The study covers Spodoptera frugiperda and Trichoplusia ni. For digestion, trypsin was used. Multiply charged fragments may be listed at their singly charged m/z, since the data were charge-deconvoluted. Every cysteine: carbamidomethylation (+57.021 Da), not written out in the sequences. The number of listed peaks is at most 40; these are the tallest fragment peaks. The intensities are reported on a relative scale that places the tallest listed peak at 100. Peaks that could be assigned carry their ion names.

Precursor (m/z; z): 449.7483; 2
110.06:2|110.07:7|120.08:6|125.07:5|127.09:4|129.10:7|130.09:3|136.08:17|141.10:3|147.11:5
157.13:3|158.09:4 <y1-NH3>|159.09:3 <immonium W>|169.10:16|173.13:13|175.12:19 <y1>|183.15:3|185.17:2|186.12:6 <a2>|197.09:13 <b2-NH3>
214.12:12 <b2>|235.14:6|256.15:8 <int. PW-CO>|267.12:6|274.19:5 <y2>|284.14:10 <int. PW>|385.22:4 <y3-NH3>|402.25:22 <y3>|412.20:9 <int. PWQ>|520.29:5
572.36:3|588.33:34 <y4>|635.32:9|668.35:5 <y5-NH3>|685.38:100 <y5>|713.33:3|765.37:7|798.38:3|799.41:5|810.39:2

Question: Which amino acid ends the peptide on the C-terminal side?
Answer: Arginine (R)

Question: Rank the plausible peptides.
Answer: VNPWQVR
Assignment confidence: secure, 99%

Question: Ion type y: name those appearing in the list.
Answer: y1, y2, y3, y4 and y5.

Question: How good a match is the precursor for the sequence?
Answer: Since the calculated m/z is 449.7483, the error works out to 0.0 ppm.